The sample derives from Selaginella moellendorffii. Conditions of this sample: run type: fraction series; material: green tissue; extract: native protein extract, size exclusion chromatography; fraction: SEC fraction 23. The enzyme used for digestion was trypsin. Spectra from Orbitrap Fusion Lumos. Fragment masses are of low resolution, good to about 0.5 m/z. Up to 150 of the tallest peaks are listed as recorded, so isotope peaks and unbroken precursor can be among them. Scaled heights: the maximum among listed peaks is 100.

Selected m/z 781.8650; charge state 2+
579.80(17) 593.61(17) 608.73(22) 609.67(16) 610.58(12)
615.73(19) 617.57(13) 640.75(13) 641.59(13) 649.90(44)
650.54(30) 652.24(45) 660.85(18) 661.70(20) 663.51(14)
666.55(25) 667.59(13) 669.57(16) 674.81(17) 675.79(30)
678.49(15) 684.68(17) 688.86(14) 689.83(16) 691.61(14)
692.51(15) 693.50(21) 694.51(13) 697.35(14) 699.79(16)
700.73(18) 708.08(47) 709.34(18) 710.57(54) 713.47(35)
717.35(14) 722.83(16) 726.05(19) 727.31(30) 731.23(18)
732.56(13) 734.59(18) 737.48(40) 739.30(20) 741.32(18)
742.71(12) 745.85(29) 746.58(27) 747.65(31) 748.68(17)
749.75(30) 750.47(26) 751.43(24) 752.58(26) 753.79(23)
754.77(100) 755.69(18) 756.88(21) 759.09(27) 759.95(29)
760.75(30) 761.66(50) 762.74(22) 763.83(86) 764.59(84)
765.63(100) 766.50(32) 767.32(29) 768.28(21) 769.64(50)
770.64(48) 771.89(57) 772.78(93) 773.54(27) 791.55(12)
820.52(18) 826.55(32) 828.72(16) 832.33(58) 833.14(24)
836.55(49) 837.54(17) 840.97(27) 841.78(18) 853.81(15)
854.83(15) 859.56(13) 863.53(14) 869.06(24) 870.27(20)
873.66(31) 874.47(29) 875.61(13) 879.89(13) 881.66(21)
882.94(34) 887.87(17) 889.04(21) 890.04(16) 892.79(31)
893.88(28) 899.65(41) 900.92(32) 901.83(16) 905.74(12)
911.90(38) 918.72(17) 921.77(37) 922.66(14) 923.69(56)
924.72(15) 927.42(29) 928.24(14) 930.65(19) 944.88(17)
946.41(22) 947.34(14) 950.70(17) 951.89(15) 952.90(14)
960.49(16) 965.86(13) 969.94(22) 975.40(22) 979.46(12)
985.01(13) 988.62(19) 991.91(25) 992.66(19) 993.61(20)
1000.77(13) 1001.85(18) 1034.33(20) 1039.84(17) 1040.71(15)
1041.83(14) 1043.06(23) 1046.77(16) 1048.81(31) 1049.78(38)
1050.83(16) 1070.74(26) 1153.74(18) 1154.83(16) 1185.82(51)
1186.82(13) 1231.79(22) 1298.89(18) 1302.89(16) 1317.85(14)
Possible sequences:
- TYIDM(+15.99)SPFM(+15.99)LANK - fairly confident
Monoisotopic mass: 1561.7157 Da
Error: -0.1 ppm
Cleavages seen: 6 of 12
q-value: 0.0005
Neutral mass: 1561.715 Da
Fragment assignments: 727.31 is b6; 772.78 is parent-H2O 2+; 836.55 is y7; 837.54 is y7 iso1; 923.69 is y8; 924.72 is y8 iso1; 1070.74 is y9; 1185.82 is y10; 1186.82 is y10 iso1; 1231.79 is b10; 1298.89 is y11